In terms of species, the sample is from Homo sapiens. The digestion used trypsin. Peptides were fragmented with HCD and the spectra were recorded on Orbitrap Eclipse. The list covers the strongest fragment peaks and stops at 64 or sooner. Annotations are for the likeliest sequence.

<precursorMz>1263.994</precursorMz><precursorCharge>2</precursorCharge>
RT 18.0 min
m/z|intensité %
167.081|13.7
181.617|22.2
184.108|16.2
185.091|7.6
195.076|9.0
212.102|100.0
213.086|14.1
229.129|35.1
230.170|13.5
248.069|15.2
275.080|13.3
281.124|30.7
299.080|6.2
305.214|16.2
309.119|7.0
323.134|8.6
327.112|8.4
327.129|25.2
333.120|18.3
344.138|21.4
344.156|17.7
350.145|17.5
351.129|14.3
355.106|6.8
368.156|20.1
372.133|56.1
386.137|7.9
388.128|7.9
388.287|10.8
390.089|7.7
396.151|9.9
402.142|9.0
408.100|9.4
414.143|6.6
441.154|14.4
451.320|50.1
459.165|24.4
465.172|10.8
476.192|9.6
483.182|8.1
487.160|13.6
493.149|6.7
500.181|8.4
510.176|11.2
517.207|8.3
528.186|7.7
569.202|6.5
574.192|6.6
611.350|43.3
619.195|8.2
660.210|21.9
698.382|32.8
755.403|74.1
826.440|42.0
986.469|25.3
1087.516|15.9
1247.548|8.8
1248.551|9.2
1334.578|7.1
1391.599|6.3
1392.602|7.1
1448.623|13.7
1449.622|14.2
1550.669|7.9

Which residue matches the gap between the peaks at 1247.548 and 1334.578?
Between the peaks lies a gap of 87.030, matching serine (S), for which the residue mass is 87.032.

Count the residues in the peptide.
The peptide is 20 residues long.

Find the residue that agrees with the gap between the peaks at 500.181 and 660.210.
The gap comes to 160.029. The residue that fits is cysteine (C) with carbamidomethylation, residue mass 160.031.

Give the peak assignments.
  305.214 whole tag
  327.129 internal DPN
  333.120 internal C(+57.02)AT
  372.133 internal PNC(+57.02)
  386.137 b3
  390.089 internal C(+57.02)SC(+57.02)-H2O
  408.100 internal C(+57.02)SC(+57.02)
  451.320 y1
  459.165 internal PNC(+57.02)S
  487.160 internal DPNC(+57.02)
  493.149 internal C(+57.02)TC(+57.02)A
  500.181 b4
  611.350 y2
  619.195 internal PNC(+57.02)SC(+57.02)
  660.210 b5
  698.382 y3
  755.403 y4
  826.440 y5
  986.469 y6
  1087.516 y7
  1247.548 y8
  1248.551 y8 isotope
  1334.578 y9
  1391.599 y10
  1392.602 y10 isotope
  1448.623 y11
  1449.622 y11 isotope

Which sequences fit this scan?
- (+42.01)-MDPNC(+57.02)SC(+57.02)ATGGSC(+57.02)TC(+57.02)AGSC(+57.02)K(+304.21) | 0.99

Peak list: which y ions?
y1, y2, y3, y4, y5, y6, y7, y8, y9, y10 and y11.

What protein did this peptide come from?
Metallothionein-1E (MT1E, P04732), residues 1 to 20.

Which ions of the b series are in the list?
b3, b4 and b5.